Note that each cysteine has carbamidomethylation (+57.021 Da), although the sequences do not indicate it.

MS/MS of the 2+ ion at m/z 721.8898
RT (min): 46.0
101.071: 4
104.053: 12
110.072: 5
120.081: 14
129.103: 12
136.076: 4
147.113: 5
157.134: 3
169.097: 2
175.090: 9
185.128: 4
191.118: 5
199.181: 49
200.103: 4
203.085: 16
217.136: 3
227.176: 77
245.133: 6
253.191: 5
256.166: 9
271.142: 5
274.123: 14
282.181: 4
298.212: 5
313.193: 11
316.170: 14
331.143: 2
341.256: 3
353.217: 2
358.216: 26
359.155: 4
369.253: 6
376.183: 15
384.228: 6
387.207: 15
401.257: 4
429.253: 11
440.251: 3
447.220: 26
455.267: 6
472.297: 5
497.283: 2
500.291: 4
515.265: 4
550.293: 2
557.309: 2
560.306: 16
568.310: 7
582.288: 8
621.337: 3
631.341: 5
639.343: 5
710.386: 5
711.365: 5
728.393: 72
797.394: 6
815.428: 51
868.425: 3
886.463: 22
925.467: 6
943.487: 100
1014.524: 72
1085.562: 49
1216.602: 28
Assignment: LLMAAGASPALANDK
Probability correct: 0.99
Elemental formula: C62H107N17O20S
Theoretical neutral mass: 1441.7599 Da
Precursor error: +3.6 ppm
Intensity explained: 88%
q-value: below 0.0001
Source protein: Uncharacterized protein (SMACR_03195, A0A8S9A3F4)
Location: 111-125
Residues whose order the peaks leave open: N13-D14
Ions assigned:
- Imm-M, 104.053
- y1-H2O, 129.103
- y1, 147.113
- internal AL-CO, 157.134
- internal PA, 169.097
- internal MA-CO, 175.090
- internal AL, 185.128
- a2, 199.181
- internal AAG, 200.103
- internal MA, 203.085
- internal LM-CO, 217.136
- b2, 227.176
- internal LM, 245.133
- internal ALA, 256.166
- internal AAGA, 271.142
- internal MAA, 274.123
- internal PAL, 282.181
- internal LMA, 316.170
- internal MAAG, 331.143
- internal PALA, 353.217
- b3, 358.216
- y3-NH3, 359.155
- y3, 376.183
- internal LMAA, 387.207
- a4, 401.257
- b4, 429.253
- y4, 447.220
- a5, 472.297
- b5, 500.291
- b6, 557.309
- y5, 560.306
- internal PALAND, 582.288
- y6, 631.341
- y7-H2O, 710.386
- y7-NH3, 711.365
- y7, 728.393
- y8, 815.428
- y9, 886.463
- y10-H2O, 925.467
- y10, 943.487
- y11, 1014.524
- y12, 1085.562
- y13, 1216.602

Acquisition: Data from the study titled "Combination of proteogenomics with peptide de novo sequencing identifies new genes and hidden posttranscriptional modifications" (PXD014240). Sample origin: Sordaria macrospora. Conditions of this sample: strain: R19027 (wild type); genotype: wild type; genome: PRJNA391581; material: mycelium; time: 7 days; medium: BMM liquid medium; method: trypsin digestion, pH 8. The protease here was trypsin.